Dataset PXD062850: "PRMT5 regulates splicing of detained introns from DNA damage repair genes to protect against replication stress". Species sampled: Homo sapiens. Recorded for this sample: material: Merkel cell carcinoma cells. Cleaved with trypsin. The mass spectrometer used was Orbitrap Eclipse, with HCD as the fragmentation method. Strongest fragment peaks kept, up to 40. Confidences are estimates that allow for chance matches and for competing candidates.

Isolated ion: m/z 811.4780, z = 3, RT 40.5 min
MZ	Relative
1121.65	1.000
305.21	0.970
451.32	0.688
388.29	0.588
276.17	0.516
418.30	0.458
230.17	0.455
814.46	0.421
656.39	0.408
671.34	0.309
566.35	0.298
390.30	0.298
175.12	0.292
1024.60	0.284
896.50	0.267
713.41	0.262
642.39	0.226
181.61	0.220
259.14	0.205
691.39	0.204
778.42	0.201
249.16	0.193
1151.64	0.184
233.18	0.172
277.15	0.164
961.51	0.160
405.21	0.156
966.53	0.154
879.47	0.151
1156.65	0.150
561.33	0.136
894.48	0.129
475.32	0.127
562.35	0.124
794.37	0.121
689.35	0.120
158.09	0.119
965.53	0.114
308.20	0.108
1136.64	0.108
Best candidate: [+304.2071]-IGSESTK[+304.2071]PPITFDK[+304.2071]
Reliability: firm, 99%
Modified residues: a TMTpro tag on the N-terminus, a TMTpro tag on K7 and a TMTpro tag on K14
Chemical formula: C92[13C]21H185N19[15N]6O32
Theoretical neutral mass: 2431.4144 Da
Source protein: Protein MON2 homolog (MON2, Q7Z3U7)
Position in protein: 1250-1263
Taxon: Homo sapiens
Observed mass: 2431.412 Da
Peak labels:
451.32,y1
566.35,y2
713.41,y3
814.46,y4
1024.60,y6
1121.65,y7
561.33,y7++
418.30,b1
475.32,b2
562.35,b3
691.39,b4
778.42,b5
879.47,b6
656.39,b7++
390.30,a1
308.20,PPI internal
671.34,PPITFD internal
305.21,intact tag